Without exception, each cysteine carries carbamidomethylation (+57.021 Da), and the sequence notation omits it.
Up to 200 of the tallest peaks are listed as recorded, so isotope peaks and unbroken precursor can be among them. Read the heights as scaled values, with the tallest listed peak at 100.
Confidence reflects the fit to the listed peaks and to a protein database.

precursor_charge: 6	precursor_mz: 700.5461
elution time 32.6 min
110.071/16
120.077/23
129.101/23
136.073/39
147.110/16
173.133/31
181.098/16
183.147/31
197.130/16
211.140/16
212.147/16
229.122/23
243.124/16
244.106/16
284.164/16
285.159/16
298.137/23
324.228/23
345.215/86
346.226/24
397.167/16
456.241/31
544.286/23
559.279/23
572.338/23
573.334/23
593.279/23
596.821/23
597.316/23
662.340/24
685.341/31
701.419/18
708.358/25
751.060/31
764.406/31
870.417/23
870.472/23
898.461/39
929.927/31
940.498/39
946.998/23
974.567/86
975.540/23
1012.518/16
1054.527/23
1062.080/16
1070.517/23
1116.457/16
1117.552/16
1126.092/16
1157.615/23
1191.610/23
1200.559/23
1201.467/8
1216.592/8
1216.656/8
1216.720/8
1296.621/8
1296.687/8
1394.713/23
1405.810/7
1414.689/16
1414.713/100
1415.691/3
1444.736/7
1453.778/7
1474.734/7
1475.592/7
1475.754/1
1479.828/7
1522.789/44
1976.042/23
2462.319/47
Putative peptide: ERLPGISETAHIFAGVDVTKEPIPILPTVHYNMGGIPTK - 0.90
Chemical formula: C191H305N49O55S
Monoisotopic mass: 4197.2296 Da
Matched intensity: 35%
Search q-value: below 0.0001
Interpreted peaks: 1414.713: y13, 345.215: y3, 1522.789: b14, 136.073: imm(Y), 456.241: internal TKEP, 751.060: b21^3+, 764.406: y14^2+, 129.101: y1-H2O, 324.228: internal IPI, 559.279: y10^2+, 572.338: y6, 946.998: b18^2+, 1191.610: b11, 1976.042: b37^2+, 110.071: imm(H), 147.110: y1, 1117.552: y10, 1126.092: b21^2+, 1216.592: y11

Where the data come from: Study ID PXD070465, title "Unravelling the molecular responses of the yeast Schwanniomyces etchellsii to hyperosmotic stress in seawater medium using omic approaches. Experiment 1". Sample details: organism: Schwanniomyces etchellsii; strain: CECT 11406; material: yeast cells. Protease for the digest: trypsin. Source instrument: TripleTOF 6600+.